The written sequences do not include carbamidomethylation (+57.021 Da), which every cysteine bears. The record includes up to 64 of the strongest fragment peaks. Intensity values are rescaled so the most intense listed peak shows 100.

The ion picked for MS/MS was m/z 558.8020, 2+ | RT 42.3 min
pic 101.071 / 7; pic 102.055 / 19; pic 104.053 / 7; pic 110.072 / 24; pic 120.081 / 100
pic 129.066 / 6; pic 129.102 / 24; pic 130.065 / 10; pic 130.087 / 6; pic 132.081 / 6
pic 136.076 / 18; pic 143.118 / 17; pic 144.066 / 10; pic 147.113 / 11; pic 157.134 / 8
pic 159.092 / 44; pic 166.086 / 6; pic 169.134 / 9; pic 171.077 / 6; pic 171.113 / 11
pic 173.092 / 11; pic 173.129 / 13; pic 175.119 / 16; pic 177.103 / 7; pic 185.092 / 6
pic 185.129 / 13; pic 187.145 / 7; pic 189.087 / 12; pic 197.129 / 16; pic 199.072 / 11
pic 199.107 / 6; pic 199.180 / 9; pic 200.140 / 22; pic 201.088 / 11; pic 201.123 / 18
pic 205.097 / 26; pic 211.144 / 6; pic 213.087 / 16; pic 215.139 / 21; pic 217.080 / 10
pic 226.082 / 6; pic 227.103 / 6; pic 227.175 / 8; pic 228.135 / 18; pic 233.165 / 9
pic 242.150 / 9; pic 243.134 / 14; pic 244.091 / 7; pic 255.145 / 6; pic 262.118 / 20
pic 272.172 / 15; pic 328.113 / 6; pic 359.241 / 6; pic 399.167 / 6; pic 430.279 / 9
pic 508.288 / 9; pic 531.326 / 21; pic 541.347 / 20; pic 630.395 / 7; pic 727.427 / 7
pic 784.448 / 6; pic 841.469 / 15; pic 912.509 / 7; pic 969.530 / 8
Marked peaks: 175.119 (y1), 272.172 (y2), 541.347 (y5), 727.427 (y6), 784.448 (y7), 841.469 (y8), 912.509 (y9), 969.530 (y10), 205.097 (b2), 255.145 (y2-17), 177.103 (a2), 120.081 (immonium F), 159.092 (immonium W)
Peptide call: FGAGGWGLVPR
Estimated confidence: 0.99
Mods: none
Molecular formula: C53H77N15O12
Explained intensity: 32%
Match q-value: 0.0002
Source protein: Mitochondrial genome maintenance protein MGM101 (MGM101, P32787)
Location: 153-163
Protein's organism: Saccharomyces cerevisiae
Cleavage: one end was not made by the enzyme
Order taken from the database: G7-V9

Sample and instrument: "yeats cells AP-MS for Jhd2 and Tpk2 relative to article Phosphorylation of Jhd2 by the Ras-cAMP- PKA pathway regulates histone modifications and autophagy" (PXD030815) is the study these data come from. Sampled organism(s): Saccharomyces cerevisiae. The study asks how glucose availability, via the Ras-cAMP-PKA pathway, regulates histone H3K4 trimethylation through phosphorylation of the demethylase Jhd2 by the PKA subunit Tpk2. Affinity purification-mass spectrometry of tagged Jhd2 and Tpk2 from yeast was used to find interacting proteins and to map Jhd2 phosphorylation sites (S321, S340). Sample conditions: material: affinity-purified protein complexes from cell lysate; medium: YPD rich medium; time: grown to OD600 1.0; extract: anti-FLAG or IgG bead affinity purification, on-bead trypsin digest. Enzyme: trypsin. Note that the data were acquired on Q Exactive HF with HCD fragmentation.